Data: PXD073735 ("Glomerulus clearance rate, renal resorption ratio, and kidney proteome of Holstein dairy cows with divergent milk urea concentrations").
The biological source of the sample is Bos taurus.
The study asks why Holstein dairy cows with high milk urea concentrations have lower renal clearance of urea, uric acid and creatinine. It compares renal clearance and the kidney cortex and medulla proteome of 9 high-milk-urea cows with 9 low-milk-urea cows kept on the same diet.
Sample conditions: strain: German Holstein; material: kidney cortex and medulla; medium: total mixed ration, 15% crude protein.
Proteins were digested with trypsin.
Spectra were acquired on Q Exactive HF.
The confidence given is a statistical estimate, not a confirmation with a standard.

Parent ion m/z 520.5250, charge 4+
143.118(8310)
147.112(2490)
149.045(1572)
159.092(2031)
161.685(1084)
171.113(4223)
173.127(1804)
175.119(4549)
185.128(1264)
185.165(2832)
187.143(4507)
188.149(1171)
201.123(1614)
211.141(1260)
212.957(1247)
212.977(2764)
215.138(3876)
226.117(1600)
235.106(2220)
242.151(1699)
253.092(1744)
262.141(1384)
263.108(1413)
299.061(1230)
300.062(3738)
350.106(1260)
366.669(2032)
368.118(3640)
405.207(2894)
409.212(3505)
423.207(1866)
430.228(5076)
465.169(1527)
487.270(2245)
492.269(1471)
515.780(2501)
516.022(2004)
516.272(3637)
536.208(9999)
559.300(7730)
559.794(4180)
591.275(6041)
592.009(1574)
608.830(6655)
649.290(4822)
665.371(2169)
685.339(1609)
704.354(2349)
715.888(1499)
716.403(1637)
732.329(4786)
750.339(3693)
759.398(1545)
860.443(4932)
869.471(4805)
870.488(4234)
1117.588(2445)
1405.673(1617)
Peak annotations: 143.12 is int(GL-CO) | 147.11 is y1 | 171.11 is int(GL) | 185.13 is int(AL) | 187.14 is int(LT-CO) | 188.15 is int(LT-CO) M+1 | 215.14 is int(LT) | 253.09 is b2 | 262.14 is y2 | 350.11 is b3-H2O | 366.67 is b7-H2O²⁺ | 368.12 is b3 | 423.21 is b8-H2O²⁺ | 430.23 is y4 | 465.17 is b4 | 487.27 is y9²⁺ | 515.78 is y10²⁺ | 516.02 is precursor-H2O⁴⁺ | 516.27 is precursor-NH3⁴⁺ | 536.21 is b5 | 559.30 is y11²⁺ | 608.83 is y12²⁺ | 649.29 is b6 | 665.37 is y13²⁺ | 704.35 is b14²⁺ | 715.89 is y14²⁺ | 732.33 is b7-H2O | 750.34 is b7 | 759.40 is y7 | 860.44 is y8 | 1117.59 is y11
Likeliest peptide: HDDPALTLVSGLTSNKPADK
Certainty: very high
Molecular formula: C89H147N25O32 | Precursor error: +3.1 ppm | Explained intensity: 62% | Backbone bonds with an ion: 16 of 19 | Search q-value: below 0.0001 | Protein match: Pyridoxal-dependent decarboxylase domain-containing protein 1 (PDXDC1, A7MBC2) | Protein positions: 317-336 | Protein's organism: Bos taurus | Order taken from the database: H1-D2, N15-K16, P17-A18